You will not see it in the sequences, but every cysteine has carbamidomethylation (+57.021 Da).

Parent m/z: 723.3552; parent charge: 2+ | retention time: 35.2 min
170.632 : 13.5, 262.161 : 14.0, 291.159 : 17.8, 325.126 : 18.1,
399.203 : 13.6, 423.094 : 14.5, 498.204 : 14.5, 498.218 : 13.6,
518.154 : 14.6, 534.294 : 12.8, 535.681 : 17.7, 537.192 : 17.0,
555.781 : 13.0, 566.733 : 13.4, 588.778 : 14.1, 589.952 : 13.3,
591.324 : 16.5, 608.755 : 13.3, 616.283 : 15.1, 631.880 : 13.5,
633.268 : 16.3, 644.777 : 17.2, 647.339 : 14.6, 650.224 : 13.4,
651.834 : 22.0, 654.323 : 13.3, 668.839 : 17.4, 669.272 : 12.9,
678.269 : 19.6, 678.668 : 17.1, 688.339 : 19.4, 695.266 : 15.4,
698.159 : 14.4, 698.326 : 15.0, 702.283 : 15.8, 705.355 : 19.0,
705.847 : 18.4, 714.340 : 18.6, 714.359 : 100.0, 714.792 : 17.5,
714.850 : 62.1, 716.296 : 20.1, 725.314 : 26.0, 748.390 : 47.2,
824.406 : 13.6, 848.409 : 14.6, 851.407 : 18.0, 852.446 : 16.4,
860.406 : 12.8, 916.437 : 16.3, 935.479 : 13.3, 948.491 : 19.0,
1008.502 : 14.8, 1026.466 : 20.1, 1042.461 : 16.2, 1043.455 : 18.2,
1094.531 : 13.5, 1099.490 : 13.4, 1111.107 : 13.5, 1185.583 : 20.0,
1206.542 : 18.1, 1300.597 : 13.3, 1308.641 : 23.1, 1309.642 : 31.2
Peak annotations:
y6	647.339
y7 +T	748.390
y9 +TV	948.491
y12 +SLC	1308.641
b4	498.218
b6 +TV	698.326
b9 +TGW	1042.461
b10 +G	1099.490
parent-H2O^2+	714.359
parent-NH3^2+	714.850
b9 isotope	1043.455
y12 isotope	1309.642
Best match: HSLCTVTGWGLSK
Probability: 0.50
Observed mass: 1444.696 Da

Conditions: Recorded for this sample: organism: Macaca fascicularis; material: sperm. Peptides were generated by digestion with trypsin. Measured on timsTOF Pro.